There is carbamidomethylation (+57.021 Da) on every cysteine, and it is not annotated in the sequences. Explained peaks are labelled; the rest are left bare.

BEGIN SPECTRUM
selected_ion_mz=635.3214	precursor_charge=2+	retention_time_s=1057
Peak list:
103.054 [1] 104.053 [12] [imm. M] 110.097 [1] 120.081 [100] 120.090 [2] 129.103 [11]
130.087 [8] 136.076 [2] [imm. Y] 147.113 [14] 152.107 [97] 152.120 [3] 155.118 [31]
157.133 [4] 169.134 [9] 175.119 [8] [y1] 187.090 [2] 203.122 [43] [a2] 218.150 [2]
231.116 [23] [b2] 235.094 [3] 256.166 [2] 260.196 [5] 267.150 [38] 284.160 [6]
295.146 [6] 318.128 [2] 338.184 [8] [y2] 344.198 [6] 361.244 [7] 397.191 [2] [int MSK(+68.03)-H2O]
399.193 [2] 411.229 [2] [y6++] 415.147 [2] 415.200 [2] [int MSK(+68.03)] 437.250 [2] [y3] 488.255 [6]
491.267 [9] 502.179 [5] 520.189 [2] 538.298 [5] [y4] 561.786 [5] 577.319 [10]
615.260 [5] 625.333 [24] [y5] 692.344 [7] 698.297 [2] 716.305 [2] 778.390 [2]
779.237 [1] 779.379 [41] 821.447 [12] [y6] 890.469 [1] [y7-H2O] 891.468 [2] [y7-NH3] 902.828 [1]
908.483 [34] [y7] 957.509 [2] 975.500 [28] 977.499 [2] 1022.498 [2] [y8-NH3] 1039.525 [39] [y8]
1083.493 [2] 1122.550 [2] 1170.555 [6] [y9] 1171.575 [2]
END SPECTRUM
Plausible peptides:
#1 VMMSK(+68.03)STVYR 99%
Chemical formula: C55H92N14O16S2
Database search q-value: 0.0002
Protein's organism: Escherichia coli

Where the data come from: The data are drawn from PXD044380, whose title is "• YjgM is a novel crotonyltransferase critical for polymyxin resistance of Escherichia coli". This sample is of Escherichia coli origin. Recorded for this sample: material: whole-cell protein; genotype: wild type; extract: crotonyl-lysine peptide enrichment. Proteins were subjected to digestion with trypsin. The instrument in this experiment was Q Exactive; ions were fragmented by HCD.